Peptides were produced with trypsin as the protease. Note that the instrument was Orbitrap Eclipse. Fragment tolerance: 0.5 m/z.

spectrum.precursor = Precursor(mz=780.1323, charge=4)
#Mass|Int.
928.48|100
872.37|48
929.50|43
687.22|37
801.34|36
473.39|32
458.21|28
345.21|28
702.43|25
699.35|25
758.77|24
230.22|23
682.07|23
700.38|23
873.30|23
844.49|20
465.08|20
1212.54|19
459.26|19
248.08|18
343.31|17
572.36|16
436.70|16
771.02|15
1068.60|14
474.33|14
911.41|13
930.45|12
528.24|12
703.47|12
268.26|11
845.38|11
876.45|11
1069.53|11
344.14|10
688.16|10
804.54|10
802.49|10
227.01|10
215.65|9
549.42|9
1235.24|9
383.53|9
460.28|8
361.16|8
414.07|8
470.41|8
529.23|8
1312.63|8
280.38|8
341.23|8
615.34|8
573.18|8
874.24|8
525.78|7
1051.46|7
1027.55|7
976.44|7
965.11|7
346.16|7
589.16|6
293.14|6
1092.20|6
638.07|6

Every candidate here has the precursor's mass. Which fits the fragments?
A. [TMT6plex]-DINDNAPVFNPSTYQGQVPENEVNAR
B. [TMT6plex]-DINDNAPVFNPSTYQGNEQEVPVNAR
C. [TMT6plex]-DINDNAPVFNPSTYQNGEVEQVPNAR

Answer: A
Count the b and y ions that match: 14 for A, 11 for B and 10 for C.

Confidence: 99%
Assignments:
m/z 345.21: b1
m/z 458.21: b2
m/z 459.26: y4
m/z 572.36: b3
m/z 573.18: b3 isotope
m/z 687.22: b4
m/z 688.16: b4 isotope
m/z 702.43: y6
m/z 703.47: y6 isotope
m/z 801.34: b5
m/z 802.49: b5 isotope
m/z 872.37: b6
m/z 873.30: b6 isotope
m/z 911.41: y8-NH3
m/z 928.48: y8
m/z 929.50: y8 isotope
m/z 1027.55: y9
m/z 1051.46: b8-NH3
m/z 1068.60: b8
m/z 1069.53: b8 isotope
m/z 1212.54: y11
m/z 1312.63: b10-NH3